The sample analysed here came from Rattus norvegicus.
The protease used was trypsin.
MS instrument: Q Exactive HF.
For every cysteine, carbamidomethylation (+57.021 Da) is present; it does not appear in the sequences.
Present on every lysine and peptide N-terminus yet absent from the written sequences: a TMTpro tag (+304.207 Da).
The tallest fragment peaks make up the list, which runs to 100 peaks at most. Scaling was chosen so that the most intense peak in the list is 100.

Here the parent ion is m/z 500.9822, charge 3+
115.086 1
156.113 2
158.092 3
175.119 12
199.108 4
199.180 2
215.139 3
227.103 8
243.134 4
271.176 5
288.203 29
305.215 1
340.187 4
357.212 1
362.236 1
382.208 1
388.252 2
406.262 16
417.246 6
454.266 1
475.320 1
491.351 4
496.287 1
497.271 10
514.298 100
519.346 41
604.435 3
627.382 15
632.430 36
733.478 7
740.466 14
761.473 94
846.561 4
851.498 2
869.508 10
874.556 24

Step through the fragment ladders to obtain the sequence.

The precursor has m/z 500.9822 and charge 3+, which gives a neutral mass of 1499.925 Da.

The y ladder begins at 19.018 (water plus a proton) and is read from the C-terminus:
y1 175.119: +156.101 = R
y2 288.203: +113.084 = L/I
y3 417.246: +129.043 = E
y4 514.298: +97.052 = P
y5 627.382: +113.084 = L/I
y6 740.466: +113.084 = L/I
y7 869.508: +129.042 = E
From the last y ion to the intact peptide (MH+): 631.42 = an unread stretch

The b series is read from the N-terminus and starts from a proton (1.007):
b1 406.262: +405.255 = T with the terminal +304.21
b2 519.346: +113.084 = L/I
b3 632.430: +113.084 = L/I
b4 761.473: +129.043 = E
b5 874.556: +113.083 = L/I

The matching peptide is TLLELIPELR; 1499.925 Da is its calculated mass. The ladders do not distinguish L from I.

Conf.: high, 99%
Fragment matches:
mz,ion
175.12,y1
288.20,y2
417.25,y3
514.30,y4
627.38,y5
740.47,y6
869.51,y7
406.26,b1
519.35,b2
632.43,b3
761.47,b4
874.56,b5
158.09,y1-NH3
271.18,y2-NH3
496.29,y4-H2O
497.27,y4-NH3
851.50,y7-H2O
491.35,a2
604.44,a3
733.48,a4
846.56,a5
199.11,internal-PE-CO
215.14,internal-LE-CO
227.10,internal-PE
243.13,internal-LE
340.19,internal-IPE
305.22,whole tag